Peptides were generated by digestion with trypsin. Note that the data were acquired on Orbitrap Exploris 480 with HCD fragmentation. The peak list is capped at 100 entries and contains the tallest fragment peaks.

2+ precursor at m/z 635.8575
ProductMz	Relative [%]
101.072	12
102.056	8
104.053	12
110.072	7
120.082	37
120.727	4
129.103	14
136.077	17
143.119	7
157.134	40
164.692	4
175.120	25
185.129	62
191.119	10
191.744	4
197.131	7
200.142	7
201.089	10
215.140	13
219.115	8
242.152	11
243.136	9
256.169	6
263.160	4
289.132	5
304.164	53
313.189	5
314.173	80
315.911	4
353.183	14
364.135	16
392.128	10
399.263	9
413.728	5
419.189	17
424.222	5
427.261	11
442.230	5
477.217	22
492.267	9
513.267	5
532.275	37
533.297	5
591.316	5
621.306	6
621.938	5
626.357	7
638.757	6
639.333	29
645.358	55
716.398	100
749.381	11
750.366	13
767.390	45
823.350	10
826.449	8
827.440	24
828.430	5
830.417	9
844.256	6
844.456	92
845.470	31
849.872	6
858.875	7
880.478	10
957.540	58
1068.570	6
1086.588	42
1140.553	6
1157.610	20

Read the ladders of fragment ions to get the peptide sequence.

The precursor at m/z 635.8575 with charge 2+ has a neutral mass of 1269.700 Da.

The y ladder begins at 19.018 (water plus a proton) and is read from the C-terminus:
y1 175.120: +156.102 = R
y2 304.164: +129.044 = E
y3 419.189: +115.025 = D
y4 532.275: +113.086 = L/I
y5 645.358: +113.083 = L/I
y6 716.398: +71.040 = A
y7 844.456: +128.058 = Q
y8 957.540: +113.084 = L/I
y9 1086.588: +129.048 = E
From the last y ion to the intact peptide (MH+): 184.12 = possibly A + L/I (order not shown)

b series, N-terminal residue first, counted from a proton (1.007):
b2 185.129: +184.122 = possibly A + L/I (order not shown)
b3 314.173: +129.044 = E
b4 427.261: +113.088 = L/I
b6 626.357: +199.096 = possibly A + Q (order not shown)

These singly charged ions give only part of the sequence: [184.122]ELQALLDER. Leu and Ile weigh the same, so both are written L.

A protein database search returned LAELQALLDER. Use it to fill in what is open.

- LA: calculated 184.121, observed 184.122
Its calculated mass is 1269.693 Da, and the precursor gives 1269.700.

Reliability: 99%
Peak assignments:
716.398  y6
844.456  y7
314.173  b3
185.129  b2
957.540  y8
645.358  y5
304.164  y2
1086.588  y9
157.134  a2
532.275  y4
175.120  y1
419.189  y3
215.140  int. EL-28
101.072  Q immonium
242.152  int. LQ
427.261  b4
201.089  int. AE
243.136  int. EL
399.263  a4
826.449  y7-18
102.056  E immonium
626.357  b6
1068.570  y9-18
442.230  int. AELQ
313.189  int. LQA
413.728  y7-18(2+)